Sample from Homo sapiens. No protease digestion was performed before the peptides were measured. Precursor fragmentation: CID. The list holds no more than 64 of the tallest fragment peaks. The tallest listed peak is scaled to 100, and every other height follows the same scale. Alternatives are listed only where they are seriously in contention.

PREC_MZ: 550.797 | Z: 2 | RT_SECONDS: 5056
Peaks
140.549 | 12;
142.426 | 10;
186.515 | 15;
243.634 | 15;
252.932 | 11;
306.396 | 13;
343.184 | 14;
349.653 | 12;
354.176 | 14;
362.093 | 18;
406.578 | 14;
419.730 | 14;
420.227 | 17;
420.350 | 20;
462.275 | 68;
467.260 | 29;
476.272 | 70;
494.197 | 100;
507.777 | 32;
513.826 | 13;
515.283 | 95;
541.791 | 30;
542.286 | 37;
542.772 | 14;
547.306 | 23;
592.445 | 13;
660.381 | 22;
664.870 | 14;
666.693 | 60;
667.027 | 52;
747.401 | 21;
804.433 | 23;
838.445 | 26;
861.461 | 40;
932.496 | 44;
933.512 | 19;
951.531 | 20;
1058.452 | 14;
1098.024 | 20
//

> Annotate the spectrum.
547.306 [y5+], 660.381 [y6+], 804.433 [y8+], 861.461 [y9+], 932.496 [y10+], 515.283 [y11++], 354.176 [b5+], 838.445 [b10+], 419.730 [b10++], 951.531 [b11+], 476.272 [b11++], 933.512 [b11-H2O+], 467.260 [b11-H2O++], 541.791 [p-H2O++], 542.286 [p-NH3++]

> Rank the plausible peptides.
APAGGSLGRALM
ID confidence: 0.99
Could also be: none in contention

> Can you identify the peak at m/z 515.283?
For m/z 515.283, the assignment is y11++: the last 11 residues (PAGGSLGRALM), charge 2+.

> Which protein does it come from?
Large subunit GTPase 1 homolog (LSG1, Q9H089), residues 6 to 17.